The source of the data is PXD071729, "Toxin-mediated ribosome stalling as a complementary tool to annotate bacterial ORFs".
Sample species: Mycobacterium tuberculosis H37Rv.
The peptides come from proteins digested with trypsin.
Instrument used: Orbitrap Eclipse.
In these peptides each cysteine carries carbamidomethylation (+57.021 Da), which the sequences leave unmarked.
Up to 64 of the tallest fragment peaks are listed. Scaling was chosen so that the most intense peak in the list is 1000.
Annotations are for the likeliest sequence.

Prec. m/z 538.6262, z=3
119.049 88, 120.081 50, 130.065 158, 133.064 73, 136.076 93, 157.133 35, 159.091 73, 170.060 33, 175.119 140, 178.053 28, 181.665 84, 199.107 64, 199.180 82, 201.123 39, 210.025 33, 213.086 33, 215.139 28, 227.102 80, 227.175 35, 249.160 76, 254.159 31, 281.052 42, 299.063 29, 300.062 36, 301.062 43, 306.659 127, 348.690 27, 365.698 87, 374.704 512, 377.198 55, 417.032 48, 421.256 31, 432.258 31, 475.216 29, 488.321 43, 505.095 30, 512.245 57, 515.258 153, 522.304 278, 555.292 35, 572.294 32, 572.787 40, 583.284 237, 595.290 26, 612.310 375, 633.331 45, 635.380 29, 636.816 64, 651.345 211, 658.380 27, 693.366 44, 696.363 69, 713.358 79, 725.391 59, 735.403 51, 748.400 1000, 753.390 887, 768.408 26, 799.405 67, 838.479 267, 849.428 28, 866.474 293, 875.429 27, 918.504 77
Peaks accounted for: 175.119 y1 +R | 421.256 y3 +FV | 522.304 y4 +T | 651.345 y5 +E | 748.400 y6 +P | 374.704 y6²⁺ | 918.504 y8 +GL | 254.159 b2 +RP | 512.245 b4 +EE | 583.284 b5 +A | 696.363 b6 +I | 348.690 b6²⁺ | 753.390 b7 +G | 377.198 b7²⁺ | 866.474 b8 +L | 633.331 y5-H2O | 365.698 y6-H2O²⁺ | 555.292 a5 | 725.391 a7 | 838.479 a8 | 199.107 int. PE-CO | 227.102 int. PE | 475.216 int. PETF | 120.081 immonium F
Candidate sequences:
#1 RPEEAIGLPETFVR, very high
PTMs: none; Calculated mass: 1612.8573 Da; Mass error: -0.3 ppm; Cleavages seen: 10 of 13; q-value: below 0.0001; Protein: Uncharacterised methyltransferase Rv1498c (Rv1498c, P9WLW9); Residues: 217-230; Protein's organism: Mycobacterium tuberculosis